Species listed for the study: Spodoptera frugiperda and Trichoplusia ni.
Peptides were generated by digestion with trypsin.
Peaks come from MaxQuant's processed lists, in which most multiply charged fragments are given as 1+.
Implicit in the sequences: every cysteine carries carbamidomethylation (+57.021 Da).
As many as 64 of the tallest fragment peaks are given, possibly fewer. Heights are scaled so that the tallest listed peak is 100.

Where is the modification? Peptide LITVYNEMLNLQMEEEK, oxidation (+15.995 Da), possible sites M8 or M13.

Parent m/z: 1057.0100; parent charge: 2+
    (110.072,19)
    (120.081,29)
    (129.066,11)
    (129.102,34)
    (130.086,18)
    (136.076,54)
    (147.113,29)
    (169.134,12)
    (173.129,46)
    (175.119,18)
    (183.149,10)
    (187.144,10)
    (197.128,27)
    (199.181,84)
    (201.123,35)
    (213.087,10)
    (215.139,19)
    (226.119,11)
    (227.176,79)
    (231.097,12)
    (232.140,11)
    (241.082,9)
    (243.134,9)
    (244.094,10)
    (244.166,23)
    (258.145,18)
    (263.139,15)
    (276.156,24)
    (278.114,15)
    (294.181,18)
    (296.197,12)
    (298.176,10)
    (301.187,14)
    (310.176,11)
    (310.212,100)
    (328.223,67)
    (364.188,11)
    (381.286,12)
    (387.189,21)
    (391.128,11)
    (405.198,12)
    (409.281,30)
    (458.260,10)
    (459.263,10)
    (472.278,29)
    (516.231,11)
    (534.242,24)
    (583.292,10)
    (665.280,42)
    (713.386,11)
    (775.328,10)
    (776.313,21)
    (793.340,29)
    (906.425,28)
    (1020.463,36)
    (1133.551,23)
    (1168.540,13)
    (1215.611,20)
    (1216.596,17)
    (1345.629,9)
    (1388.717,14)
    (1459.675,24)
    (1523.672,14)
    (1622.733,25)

The assignment to M8 agrees with y(5) at 665.280, y(6) at 793.340 and y(8) at 1020.463, while the assignment to M13 does not. The modification is located at M8, i.e. LITVYNEM[+15.9949]LNLQMEEEK.

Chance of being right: 99%
Fragment ions:
| m/z | ion |
|---|---|
| 147.11 | y(1) |
| 276.16 | y(2) |
| 405.20 | y(3) |
| 534.24 | y(4) |
| 665.28 | y(5) |
| 793.34 | y(6) |
| 906.43 | y(7) |
| 1020.46 | y(8) |
| 1133.55 | y(9) |
| 1523.67 | y(12) |
| 227.18 | b(2) |
| 328.22 | b(3) |
| 129.10 | y(1)-H2O |
| 130.09 | y(1)-NH3 |
| 258.15 | y(2)-H2O |
| 387.19 | y(3)-H2O |
| 516.23 | y(4)-H2O |
| 775.33 | y(6)-H2O |
| 776.31 | y(6)-NH3 |
| 1216.60 | y(10)-CH4SO |
| 1345.63 | y(11)-CH4SO |
| 1459.68 | y(12)-CH4SO |
| 1622.73 | y(13)-CH4SO |
| 310.21 | b(3)-H2O |
| 409.28 | b(4)-H2O |
| 199.18 | a(2) |
| 173.13 | internal-TV-CO |
| 187.14 | internal-IT-CO |
| 197.13 | internal-IT-H2O |
| 201.12 | internal-TV |
| 215.14 | internal-IT |
| 244.09 | internal-NE |
| 263.14 | internal-VY |
| 278.11 | internal-YN |
| 364.19 | internal-TVY |
| 391.13 | internal-NEM[+15.9949] |
| 136.08 | imm(Y) |